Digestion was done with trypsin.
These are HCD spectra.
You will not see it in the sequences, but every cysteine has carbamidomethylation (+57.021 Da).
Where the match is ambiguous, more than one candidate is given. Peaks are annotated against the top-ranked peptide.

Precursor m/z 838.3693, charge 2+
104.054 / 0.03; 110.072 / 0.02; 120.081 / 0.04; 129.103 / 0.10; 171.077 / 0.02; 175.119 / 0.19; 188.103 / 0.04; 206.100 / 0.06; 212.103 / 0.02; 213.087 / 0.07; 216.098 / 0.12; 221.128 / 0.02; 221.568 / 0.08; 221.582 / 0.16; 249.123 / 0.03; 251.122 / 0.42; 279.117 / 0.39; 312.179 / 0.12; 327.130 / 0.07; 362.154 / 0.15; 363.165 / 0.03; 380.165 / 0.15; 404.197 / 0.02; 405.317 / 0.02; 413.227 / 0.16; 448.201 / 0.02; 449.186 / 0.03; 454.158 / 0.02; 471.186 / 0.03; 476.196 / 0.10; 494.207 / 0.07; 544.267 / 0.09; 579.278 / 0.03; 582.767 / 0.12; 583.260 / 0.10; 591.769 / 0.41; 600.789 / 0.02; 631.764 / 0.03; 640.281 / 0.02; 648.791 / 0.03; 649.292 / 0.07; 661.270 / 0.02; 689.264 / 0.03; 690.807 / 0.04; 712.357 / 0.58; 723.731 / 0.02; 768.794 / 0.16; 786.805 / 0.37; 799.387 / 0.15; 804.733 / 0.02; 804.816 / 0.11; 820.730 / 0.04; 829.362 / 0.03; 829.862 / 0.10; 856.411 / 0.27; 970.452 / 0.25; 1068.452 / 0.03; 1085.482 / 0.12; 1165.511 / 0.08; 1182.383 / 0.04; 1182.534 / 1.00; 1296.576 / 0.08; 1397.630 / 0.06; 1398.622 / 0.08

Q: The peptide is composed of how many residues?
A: 15 residues.

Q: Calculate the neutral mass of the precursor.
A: 1674.724 Da, obtained as 2 × (m/z − 1.00728).

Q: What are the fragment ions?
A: y1 175.119, y2 312.179, y3 413.227, y4 544.267, y6 712.357, y7 799.387, y8 856.411, y9 970.452, y10 1085.482, y11 1182.534, y11++ 591.769, y12 1296.576, y12++ 648.791, y13 1397.630, b2 279.117, b3 380.165, b4 494.207, y10-NH3 1068.452, y11-NH3 1165.511, y11-H2O++ 582.767, y11-NH3++ 583.260, y12-NH3++ 640.281, y13-NH3++ 690.807, b3-H2O 362.154, b4-H2O 476.196, b6-NH3 689.264, a2 251.122, precursor-H2O++ 829.362, precursor-NH3++ 829.862, internal TN-CO 188.103, internal NP 212.103, internal PD 213.087, internal TN 216.098, internal FT-CO 221.128, internal FT 249.123, internal NPD 327.130, internal FTN 363.165, internal PDNGS 471.186, M immonium 104.054, H immonium 110.072, F immonium 120.081, y13 isotope 1398.622

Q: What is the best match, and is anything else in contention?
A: MFTNPDNGSPAMTHR
Confidence: 0.99